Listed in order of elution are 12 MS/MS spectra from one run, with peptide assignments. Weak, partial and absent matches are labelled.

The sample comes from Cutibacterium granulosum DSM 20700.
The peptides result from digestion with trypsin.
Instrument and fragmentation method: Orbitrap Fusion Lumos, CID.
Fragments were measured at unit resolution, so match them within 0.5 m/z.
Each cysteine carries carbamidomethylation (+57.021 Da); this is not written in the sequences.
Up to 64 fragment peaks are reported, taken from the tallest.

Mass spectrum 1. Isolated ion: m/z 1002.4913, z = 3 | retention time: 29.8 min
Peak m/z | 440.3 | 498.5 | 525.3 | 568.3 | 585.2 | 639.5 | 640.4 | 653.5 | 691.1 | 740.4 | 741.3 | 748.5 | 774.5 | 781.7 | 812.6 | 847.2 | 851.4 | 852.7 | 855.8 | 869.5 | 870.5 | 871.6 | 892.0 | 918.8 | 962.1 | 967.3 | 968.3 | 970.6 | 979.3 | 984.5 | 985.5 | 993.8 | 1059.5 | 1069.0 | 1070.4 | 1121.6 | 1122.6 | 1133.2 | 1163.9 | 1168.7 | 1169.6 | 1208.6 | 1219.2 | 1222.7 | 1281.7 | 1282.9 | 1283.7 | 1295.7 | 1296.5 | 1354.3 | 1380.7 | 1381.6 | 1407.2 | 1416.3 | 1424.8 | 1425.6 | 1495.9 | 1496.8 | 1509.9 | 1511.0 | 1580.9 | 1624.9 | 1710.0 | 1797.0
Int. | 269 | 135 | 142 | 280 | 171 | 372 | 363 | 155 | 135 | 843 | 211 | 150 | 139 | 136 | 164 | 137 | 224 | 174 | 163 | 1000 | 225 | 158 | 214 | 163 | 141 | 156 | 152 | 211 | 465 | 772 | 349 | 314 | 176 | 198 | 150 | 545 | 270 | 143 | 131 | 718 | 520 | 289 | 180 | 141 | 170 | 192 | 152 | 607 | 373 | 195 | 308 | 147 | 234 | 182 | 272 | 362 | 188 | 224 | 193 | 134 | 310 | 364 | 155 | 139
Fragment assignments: 440.3 is y3, 525.3 is b5, 568.3 is y4, 585.2 is b14^2, 639.5 is y5, 653.5 is b7, 691.1 is b16^2, 740.4 is y6, 741.3 is y6 iso1, 748.5 is y13^2, 781.7 is b9, 851.4 is y7-H2O, 852.7 is b10, 855.8 is b19^2, 869.5 is y7, 870.5 is y7 iso1, 984.5 is y8, 985.5 is y8 iso1, 1059.5 is b23-H2O^2, 1121.6 is y9, 1122.6 is y9 iso1, 1133.2 is b24^2, 1168.7 is b14, 1169.6 is b14 iso1, 1208.6 is y10, 1219.2 is b26^2, 1295.7 is y11, 1424.8 is y29^2 or y12, 1509.9 is b17, 1511.0 is b17 iso1, 1580.9 is b18, 1624.9 is y14, 1710.0 is b19, 1797.0 is b20
Proposed sequence: RVGIVGAGAAGSGDLVEAESSHDETAQHQR selected as M+1
Estimated confidence: 99%
PTMs: none
Calculated mass: 3003.4395 Da

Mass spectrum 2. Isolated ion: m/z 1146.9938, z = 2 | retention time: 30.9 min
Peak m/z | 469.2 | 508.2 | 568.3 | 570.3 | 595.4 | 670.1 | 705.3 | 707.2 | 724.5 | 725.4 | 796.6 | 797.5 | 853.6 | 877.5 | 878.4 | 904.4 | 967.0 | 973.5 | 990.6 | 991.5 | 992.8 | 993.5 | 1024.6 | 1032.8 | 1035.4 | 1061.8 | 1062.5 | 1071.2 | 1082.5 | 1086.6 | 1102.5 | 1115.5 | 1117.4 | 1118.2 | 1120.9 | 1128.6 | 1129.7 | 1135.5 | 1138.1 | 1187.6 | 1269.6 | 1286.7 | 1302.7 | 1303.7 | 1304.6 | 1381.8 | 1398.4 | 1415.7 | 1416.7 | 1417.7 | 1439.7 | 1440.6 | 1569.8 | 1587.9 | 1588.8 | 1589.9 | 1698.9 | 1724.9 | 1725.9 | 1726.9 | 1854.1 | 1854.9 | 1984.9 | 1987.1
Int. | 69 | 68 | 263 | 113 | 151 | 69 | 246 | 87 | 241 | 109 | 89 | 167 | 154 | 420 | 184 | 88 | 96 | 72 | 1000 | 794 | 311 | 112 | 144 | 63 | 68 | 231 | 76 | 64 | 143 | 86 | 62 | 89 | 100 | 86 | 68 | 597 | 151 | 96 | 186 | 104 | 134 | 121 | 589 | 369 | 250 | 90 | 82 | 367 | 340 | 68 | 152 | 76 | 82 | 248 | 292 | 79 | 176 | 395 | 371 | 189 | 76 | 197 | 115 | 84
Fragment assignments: 508.2 is y4, 568.3 is b5, 595.4 is y5, 705.3 is b6, 724.5 is y6, 725.4 is y6 iso1, 853.6 is y7, 877.5 is b8, 878.4 is b8 iso1, 973.5 is y8-NH3, 990.6 is y8, 991.5 is y8 iso1, 1024.6 is b9, 1061.8 is y17^2, 1187.6 is b10, 1302.7 is b11, 1303.7 is b11 iso1, 1415.7 is y11, 1416.7 is y11 iso1, 1439.7 is b12, 1440.6 is b12 iso1, 1569.8 is y13-H2O, 1587.9 is y13, 1588.8 is y13 iso1, 1724.9 is y14, 1725.9 is y14 iso1, 1984.9 is y16
Proposed sequence: VAHMEHGDFYDHEESFVSR selected as M+1
Estimated confidence: 99%
PTMs: none
Calculated mass: 2290.9702 Da

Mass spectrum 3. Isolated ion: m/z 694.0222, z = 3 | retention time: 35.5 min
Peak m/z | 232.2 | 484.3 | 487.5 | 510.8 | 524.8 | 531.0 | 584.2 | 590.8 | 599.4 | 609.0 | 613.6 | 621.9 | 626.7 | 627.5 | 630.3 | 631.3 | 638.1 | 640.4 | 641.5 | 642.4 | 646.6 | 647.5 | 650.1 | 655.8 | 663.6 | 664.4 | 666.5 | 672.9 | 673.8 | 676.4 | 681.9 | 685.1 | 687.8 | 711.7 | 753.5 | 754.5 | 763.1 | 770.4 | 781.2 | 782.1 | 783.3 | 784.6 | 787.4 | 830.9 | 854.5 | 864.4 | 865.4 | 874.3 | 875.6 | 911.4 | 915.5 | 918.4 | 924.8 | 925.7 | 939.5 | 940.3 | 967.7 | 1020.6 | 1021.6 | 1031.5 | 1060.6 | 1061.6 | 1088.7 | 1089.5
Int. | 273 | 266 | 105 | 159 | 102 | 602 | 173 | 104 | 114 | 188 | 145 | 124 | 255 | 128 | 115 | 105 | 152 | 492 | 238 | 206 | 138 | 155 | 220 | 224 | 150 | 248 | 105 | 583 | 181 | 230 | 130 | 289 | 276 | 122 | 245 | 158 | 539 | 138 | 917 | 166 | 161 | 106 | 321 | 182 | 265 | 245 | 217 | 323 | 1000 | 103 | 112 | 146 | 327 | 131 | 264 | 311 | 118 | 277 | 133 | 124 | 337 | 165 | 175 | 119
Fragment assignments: 232.2 is y2, 484.3 is y4, 524.8 is y10^2, 613.6 is b11^2, 640.4 is y6, 641.5 is y6 iso1, 687.8 is precursor-H2O^3, 753.5 is y7, 770.4 is b7-NH3, 787.4 is b7, 854.5 is y8, 915.5 is b17-H2O^2, 918.4 is b8, 924.8 is b17^2, 1031.5 is b9
Proposed sequence: RSMVTPDMIGHTIGVHDGR selected as M+1
Estimated confidence: 90%
PTMs: none
Calculated mass: 2078.0150 Da

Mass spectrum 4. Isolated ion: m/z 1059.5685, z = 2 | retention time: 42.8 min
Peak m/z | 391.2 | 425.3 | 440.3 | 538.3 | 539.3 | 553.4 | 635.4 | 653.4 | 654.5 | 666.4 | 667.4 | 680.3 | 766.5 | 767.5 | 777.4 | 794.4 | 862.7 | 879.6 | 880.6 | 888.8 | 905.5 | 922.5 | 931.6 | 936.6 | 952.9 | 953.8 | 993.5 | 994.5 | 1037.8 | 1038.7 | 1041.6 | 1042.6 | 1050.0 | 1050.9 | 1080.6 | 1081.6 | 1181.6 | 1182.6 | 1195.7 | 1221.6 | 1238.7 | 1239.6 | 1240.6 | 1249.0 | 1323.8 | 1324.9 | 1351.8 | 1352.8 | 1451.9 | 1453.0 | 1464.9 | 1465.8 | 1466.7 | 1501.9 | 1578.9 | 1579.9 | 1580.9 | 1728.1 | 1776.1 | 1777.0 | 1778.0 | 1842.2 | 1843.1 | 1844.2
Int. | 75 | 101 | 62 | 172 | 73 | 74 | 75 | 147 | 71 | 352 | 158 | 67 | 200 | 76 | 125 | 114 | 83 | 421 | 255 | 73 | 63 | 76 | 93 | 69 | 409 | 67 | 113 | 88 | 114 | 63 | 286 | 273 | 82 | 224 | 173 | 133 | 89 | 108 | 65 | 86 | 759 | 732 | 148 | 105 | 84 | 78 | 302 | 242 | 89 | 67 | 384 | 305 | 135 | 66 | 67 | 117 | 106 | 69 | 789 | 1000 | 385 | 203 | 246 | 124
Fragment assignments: 391.2 is y3, 538.3 is y4, 539.3 is y4 iso1, 635.4 is b6-H2O, 653.4 is b6, 654.5 is b6 iso1, 666.4 is y6, 667.4 is y6 iso1, 766.5 is b7, 767.5 is b7 iso1, 777.4 is y7-NH3, 794.4 is y7, 862.7 is b8-NH3, 879.6 is b8, 880.6 is b8 iso1, 888.8 is y17^2, 905.5 is y8-NH3, 922.5 is y8, 936.6 is b9, 952.9 is y18^2, 993.5 is y9, 994.5 is y9 iso1, 1037.8 is b10, 1038.7 is b10 iso1, 1050.0 is precursor-H2O^2, 1050.9 is precursor-NH3^2, 1080.6 is y10, 1081.6 is y10 iso1, 1181.6 is y11, 1195.7 is b12, 1221.6 is y12-NH3, 1238.7 is y12, 1239.6 is y12 iso1, 1323.8 is b13, 1324.9 is b13 iso1, 1351.8 is y13, 1352.8 is y13 iso1, 1451.9 is b14, 1453.0 is b14 iso1, 1464.9 is y14, 1465.8 is y14 iso1, 1579.9 is b16, 1580.9 is b16 iso1, 1776.1 is y17, 1777.0 is y17 iso1, 1842.2 is b18, 1843.1 is b18 iso1
Proposed sequence: NVKPTILIGTSAQQGAFDEK selected as M+1
Estimated confidence: 99%
PTMs: none
Calculated mass: 2116.1164 Da

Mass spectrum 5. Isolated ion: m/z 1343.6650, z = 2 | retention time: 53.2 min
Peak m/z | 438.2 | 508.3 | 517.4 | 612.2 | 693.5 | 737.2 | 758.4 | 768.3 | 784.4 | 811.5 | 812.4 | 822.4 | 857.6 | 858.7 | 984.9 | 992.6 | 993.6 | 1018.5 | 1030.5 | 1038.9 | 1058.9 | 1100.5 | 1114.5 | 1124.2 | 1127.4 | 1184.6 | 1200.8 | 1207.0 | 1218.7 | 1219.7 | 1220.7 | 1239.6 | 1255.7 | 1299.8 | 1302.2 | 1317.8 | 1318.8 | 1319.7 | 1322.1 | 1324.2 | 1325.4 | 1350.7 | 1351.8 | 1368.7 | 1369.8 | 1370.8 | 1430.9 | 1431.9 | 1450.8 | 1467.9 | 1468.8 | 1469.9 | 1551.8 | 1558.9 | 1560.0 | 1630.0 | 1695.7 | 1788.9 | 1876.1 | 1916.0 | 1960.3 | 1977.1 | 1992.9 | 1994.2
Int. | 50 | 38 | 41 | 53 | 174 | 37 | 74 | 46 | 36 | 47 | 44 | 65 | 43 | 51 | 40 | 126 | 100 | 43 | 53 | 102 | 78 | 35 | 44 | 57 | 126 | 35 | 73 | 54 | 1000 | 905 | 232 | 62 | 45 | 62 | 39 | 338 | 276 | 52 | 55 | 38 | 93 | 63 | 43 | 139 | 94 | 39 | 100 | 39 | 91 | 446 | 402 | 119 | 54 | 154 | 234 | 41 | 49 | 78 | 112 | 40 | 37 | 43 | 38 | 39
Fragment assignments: 508.3 is y4, 693.5 is y6, 811.5 is b7, 822.4 is y7, 992.6 is y9, 993.6 is y9 iso1, 1124.2 is y21^2, 1127.4 is b10, 1200.8 is y11-H2O, 1218.7 is y11, 1219.7 is y11 iso1, 1255.7 is b11, 1299.8 is y12-H2O, 1317.8 is y12, 1318.8 is y12 iso1, 1350.7 is b12-H2O, 1368.7 is b12, 1369.8 is b12 iso1, 1430.9 is y13, 1431.9 is y13 iso1, 1450.8 is b13-NH3, 1467.9 is b13, 1468.8 is b13 iso1, 1558.9 is y14, 1992.9 is b18
Proposed sequence: YFQGDVTSNDKIVPEGIEGQVAYR selected as M+1
Estimated confidence: 90%
PTMs: none
Calculated mass: 2684.3082 Da

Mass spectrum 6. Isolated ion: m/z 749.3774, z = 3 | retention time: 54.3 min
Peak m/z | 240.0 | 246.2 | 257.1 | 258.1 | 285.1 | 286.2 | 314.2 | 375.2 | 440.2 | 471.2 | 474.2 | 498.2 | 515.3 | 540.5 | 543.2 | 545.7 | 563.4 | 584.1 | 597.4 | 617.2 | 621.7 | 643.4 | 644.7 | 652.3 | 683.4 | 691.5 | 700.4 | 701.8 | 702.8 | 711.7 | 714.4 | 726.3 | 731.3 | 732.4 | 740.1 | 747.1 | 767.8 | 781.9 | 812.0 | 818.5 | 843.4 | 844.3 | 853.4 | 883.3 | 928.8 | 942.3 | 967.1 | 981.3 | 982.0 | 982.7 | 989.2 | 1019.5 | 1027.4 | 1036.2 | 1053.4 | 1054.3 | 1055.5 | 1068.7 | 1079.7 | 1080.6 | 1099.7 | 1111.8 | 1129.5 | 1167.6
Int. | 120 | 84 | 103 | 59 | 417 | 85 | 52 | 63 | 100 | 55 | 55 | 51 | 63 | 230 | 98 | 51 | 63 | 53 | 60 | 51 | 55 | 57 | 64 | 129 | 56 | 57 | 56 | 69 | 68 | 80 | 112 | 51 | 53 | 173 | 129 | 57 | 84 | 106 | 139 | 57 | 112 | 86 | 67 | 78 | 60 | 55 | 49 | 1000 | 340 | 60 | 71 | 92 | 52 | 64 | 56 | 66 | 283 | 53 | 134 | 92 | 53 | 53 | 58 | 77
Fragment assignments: 257.1 is a2, 285.1 is b2, 540.5 is y9^2, 617.2 is y5, 652.3 is b12^2 or y11-H2O^2, 683.4 is b6, 701.8 is b13^2, 714.4 is y6, 781.9 is y14^2, 843.4 is y7, 981.3 is y18^2, 1053.4 is b10, 1079.7 is y9, 1080.6 is y9 iso1
Proposed sequence: HFPDGELAGEIHVEPVEELK selected as M+1
Estimated confidence: 99%
PTMs: none
Calculated mass: 2244.1063 Da

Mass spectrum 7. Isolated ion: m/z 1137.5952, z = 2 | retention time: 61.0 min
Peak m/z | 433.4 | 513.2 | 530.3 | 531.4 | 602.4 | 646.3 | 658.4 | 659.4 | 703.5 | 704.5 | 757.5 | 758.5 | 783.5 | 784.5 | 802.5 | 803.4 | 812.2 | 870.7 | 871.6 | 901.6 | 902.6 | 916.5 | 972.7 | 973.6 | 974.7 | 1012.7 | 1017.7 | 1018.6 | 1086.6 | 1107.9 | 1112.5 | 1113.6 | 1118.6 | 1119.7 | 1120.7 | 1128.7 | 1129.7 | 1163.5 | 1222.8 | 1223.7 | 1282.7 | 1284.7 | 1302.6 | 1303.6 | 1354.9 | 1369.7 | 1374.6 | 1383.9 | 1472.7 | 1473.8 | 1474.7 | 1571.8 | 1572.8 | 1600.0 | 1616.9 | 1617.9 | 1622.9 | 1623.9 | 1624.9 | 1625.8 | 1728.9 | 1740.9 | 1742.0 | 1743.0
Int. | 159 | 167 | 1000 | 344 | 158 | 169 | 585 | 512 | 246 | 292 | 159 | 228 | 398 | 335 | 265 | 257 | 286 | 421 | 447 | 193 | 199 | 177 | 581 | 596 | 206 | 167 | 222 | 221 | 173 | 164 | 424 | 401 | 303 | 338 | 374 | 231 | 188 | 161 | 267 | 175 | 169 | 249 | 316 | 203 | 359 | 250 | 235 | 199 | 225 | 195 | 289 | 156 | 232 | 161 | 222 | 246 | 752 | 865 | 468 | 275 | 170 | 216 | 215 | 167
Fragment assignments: 513.2 is y5-H2O, 758.5 is y7, 871.6 is y8, 1012.7 is y18^2, 1119.7 is y10, 1128.7 is precursor-H2O^2, 1282.7 is y11, 1383.9 is y12, 1740.9 is y15, 1742.0 is y15 iso1
Proposed sequence: SYGLLDQNTYTFLVKPTAN[+0.9840]K
Estimated confidence: 75%
Could also be: SYGLLDQN[+0.9840]TYTFLVKPTANK, probability 5%

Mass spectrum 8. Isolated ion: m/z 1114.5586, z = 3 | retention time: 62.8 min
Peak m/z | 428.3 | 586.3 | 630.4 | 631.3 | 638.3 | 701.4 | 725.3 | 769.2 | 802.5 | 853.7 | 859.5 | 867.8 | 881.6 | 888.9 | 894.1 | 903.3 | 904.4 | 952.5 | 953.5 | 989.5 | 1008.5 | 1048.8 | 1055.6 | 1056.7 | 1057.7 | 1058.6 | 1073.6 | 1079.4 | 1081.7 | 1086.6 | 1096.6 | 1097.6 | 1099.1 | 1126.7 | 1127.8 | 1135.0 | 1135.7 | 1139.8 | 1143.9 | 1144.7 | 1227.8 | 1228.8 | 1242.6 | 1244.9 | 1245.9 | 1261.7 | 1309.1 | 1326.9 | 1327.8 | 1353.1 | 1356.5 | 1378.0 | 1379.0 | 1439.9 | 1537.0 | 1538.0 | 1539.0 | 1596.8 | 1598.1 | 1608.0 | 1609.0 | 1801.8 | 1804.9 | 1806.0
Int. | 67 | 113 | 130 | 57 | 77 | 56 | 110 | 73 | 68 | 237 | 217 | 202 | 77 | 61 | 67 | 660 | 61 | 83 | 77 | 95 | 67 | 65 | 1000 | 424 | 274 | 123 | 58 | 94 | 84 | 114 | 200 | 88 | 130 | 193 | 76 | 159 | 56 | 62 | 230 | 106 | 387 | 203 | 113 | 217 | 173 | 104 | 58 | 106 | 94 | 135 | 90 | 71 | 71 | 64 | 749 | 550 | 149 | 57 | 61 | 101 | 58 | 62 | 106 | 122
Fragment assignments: 428.3 is y4-H2O, 630.4 is y6, 631.3 is y6 iso1, 638.3 is b5, 701.4 is y7, 725.3 is b6, 769.2 is y16^2, 802.5 is y8, 859.5 is y9, 867.8 is b15^2, 894.1 is b16-H2O^2, 903.3 is b16^2, 1055.6 is y11, 1056.7 is y11 iso1, 1099.1 is b20-H2O^2, 1126.7 is y12, 1127.8 is y12 iso1, 1143.9 is b21^2, 1227.8 is y13, 1228.8 is y13 iso1, 1244.9 is y25^2, 1309.1 is y26^2, 1326.9 is y14, 1327.8 is y14 iso1, 1356.5 is b26^2, 1439.9 is y15, 1537.0 is y16, 1538.0 is y16 iso1, 1596.8 is b14, 1608.0 is y17, 1609.0 is y17 iso1, 1804.9 is b16, 1806.0 is b16 iso1
Proposed sequence: FEDDMSKPVSEVMTHAPLVTAPVGTAPSDALK selected as M+1
Estimated confidence: 99%
PTMs: none
Calculated mass: 3339.6367 Da

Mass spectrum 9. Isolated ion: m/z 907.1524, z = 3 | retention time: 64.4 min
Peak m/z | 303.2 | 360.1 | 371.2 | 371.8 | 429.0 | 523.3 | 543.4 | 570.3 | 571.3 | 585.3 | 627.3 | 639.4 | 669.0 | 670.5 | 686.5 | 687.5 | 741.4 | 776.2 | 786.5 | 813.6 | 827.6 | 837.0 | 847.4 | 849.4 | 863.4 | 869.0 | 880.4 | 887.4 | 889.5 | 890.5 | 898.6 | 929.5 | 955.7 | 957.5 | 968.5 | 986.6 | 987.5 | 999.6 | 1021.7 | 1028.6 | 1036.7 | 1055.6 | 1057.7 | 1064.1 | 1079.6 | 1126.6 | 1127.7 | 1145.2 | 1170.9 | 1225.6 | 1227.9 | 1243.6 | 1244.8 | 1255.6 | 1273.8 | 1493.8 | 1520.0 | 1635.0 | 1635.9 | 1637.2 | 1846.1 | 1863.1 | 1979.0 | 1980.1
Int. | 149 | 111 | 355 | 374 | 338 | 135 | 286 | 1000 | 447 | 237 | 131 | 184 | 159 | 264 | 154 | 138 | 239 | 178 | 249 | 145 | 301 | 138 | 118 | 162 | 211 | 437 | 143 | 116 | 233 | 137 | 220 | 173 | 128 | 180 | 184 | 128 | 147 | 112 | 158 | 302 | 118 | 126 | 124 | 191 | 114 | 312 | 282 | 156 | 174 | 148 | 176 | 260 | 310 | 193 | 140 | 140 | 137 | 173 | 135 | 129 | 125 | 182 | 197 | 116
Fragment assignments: 371.2 is y6^2, 429.0 is y7^2, 585.3 is y5, 741.4 is y6, 849.4 is y14^2, 869.0 is y22^3, 880.4 is a8, 955.7 is y16^2, 1021.7 is b9, 1064.1 is y18^2, 1635.0 is b14, 1635.9 is b14 iso1, 1863.1 is b16
Proposed sequence: DRAHLESVLWQAIDIDDRPTVIR selected as M+1
Estimated confidence: 60%

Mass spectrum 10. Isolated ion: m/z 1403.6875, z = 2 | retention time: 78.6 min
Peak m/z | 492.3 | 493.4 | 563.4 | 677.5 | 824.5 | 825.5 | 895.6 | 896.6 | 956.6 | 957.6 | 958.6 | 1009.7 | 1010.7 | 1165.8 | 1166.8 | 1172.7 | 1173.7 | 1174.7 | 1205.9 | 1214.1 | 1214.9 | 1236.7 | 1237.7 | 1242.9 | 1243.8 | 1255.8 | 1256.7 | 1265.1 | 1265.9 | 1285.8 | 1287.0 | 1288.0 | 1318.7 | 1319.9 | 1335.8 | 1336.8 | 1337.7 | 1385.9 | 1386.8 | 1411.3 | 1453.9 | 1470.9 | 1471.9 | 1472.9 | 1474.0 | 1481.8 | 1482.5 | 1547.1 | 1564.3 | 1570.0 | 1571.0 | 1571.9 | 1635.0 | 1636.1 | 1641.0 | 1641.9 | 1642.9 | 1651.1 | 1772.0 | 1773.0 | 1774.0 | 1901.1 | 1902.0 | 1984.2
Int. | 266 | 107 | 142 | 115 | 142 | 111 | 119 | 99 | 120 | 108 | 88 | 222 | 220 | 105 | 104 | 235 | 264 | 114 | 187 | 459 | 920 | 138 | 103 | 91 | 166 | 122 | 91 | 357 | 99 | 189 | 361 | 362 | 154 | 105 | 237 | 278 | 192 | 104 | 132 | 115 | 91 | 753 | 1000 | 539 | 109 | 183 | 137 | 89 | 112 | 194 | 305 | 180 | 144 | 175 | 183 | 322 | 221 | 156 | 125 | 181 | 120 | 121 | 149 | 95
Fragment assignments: 492.3 is y4, 493.4 is y4 iso1, 563.4 is y5, 677.5 is y6, 824.5 is y7, 895.6 is y8, 1009.7 is y9, 1165.8 is y21^2, 1172.7 is y10, 1214.1 is y22^2, 1237.7 is b11, 1265.1 is y23^2, 1285.8 is y11, 1318.7 is b12-H2O, 1319.9 is b12-H2O iso1, 1336.8 is b12, 1337.7 is b12 iso1, 1470.9 is y13, 1570.0 is y14, 1635.0 is b15, 1636.1 is b15 iso1, 1641.0 is y15, 1772.0 is y16, 1901.1 is y17, 1902.0 is y17 iso1
Proposed sequence: FMTPGMIQQ[+0.9840]MAVGQLYNAFNAPTFK
Estimated confidence: 60%
Could also be: FMTPGMIQQMAVGQ[+0.9840]LYNAFNAPTFK, probability 10%; FMTPGMIQ[+0.9840]QMAVGQLYNAFNAPTFK, probability 10%

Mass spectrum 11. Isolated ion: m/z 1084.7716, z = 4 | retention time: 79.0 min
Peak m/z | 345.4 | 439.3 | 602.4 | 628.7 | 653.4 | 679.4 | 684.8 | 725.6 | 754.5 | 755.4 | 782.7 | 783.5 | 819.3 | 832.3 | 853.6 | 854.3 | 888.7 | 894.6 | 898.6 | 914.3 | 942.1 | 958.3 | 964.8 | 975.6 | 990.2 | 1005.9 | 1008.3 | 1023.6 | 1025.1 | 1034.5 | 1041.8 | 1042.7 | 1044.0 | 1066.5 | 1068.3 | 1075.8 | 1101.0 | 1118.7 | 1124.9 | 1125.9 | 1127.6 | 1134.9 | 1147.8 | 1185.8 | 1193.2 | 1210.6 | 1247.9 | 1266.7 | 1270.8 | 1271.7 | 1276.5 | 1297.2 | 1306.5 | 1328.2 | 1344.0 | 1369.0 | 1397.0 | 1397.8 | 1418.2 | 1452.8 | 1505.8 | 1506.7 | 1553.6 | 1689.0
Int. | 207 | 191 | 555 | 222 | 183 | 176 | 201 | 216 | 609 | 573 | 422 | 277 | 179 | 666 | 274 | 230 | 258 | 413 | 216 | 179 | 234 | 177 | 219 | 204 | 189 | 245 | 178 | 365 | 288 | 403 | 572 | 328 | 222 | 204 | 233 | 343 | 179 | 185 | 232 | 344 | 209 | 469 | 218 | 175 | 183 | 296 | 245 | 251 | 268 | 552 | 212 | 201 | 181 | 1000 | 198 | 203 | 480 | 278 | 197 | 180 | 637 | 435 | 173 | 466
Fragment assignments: 345.4 is y3, 602.4 is y6, 684.8 is b13^2, 853.6 is y15^2, 894.6 is y8, 990.2 is y27^3 or b19-H2O^2, 1023.6 is y9, 1034.5 is b20^2, 1041.8 is y18^2, 1118.7 is y10-H2O or b22-H2O^2, 1127.6 is b22^2, 1134.9 is y20^2
Proposed sequence: VVDIMQ[+0.9840]EATHGGELTVISDAVSCSEGFVHELEYEGVTGIR selected as M+1
Estimated confidence: 70%
Could also be: VVDIMQEATHGGELTVISDAVSCSEGFVHELEYEGVTGIR selected as M+2, probability 20%
Either deamidation, or the instrument picked a heavier isotope.

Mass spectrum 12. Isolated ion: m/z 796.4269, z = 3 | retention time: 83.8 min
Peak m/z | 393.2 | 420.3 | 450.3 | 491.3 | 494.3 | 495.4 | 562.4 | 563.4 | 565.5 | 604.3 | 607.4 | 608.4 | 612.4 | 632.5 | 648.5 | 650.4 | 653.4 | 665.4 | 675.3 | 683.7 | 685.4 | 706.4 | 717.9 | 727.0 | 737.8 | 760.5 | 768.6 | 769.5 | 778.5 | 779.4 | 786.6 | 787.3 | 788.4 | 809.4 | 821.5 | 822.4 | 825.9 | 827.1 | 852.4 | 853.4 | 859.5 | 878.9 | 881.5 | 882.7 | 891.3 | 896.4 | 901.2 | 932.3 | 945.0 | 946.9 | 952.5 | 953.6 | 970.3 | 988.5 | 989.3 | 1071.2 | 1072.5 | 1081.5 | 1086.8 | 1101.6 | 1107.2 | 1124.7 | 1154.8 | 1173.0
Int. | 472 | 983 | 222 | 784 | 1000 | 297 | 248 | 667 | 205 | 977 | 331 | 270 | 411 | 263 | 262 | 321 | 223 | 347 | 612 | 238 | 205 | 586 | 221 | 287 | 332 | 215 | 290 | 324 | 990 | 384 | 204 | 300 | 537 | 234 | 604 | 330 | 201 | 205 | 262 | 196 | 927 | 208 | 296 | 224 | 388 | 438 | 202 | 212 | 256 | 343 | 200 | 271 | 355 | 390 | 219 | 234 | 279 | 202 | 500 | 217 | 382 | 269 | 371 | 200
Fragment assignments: 393.2 is y3, 494.3 is y4, 495.4 is y4 iso1, 562.4 is b11^2, 607.4 is y5, 632.5 is y11^2, 683.7 is b13^2, 706.4 is y6, 727.0 is b14^2, 821.5 is y7, 822.4 is y7 iso1, 881.5 is b17-H2O^2, 946.9 is b18^2, 953.6 is b9, 1071.2 is b20^2
Proposed sequence: AGFIGIHAWGILESIDVLTM[+15.9949]AR selected as M+1
Estimated confidence: 90%
PTMs: oxidation on M20
Calculated mass: 2385.2515 Da